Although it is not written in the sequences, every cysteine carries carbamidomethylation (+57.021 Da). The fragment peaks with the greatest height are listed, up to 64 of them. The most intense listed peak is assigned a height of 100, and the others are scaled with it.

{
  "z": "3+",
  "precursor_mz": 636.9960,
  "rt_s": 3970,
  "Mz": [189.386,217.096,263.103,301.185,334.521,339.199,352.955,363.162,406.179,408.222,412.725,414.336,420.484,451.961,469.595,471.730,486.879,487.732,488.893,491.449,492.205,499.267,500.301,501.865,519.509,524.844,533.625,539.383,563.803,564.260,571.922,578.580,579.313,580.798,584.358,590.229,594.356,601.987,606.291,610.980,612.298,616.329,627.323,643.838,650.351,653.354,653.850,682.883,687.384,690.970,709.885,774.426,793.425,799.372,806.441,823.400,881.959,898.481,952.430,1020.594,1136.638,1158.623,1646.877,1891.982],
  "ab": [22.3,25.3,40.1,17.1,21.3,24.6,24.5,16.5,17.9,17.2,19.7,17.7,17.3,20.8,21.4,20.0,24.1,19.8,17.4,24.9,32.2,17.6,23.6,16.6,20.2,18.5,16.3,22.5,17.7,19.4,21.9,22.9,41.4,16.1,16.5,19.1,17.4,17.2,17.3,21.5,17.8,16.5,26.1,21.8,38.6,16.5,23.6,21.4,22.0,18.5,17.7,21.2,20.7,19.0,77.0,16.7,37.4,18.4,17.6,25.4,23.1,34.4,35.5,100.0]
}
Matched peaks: 650.351 [y5]; 806.441 [y7]; 579.313 [y10++]; 1646.877 [y14]; 263.103 [b2]; 492.205 [b4]; 580.798 [b10++]; 881.959 [b15++]; 643.838 [y11-H2O++]; 499.267 [LFHT internal]
Call: FDTQLFHTIGVEFLNK
Reliability: 90%
Calculated monoisotopic mass: 1907.9781 Da
Error: -6.3 ppm
Intensity explained: 23%
Cleavages seen: 7 of 15
Protein: Ras-related protein Rab-9A (RAB9A, P51151)
Taxon: Homo sapiens

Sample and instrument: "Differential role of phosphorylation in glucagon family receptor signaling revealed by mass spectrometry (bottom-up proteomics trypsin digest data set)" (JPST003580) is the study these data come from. Source species: Homo sapiens. Sample details: strain: FreeStyle 293-F; material: cells; treatment: glucagon (1-29); dose: 1 µM; time: 10 min. Enzyme: trypsin.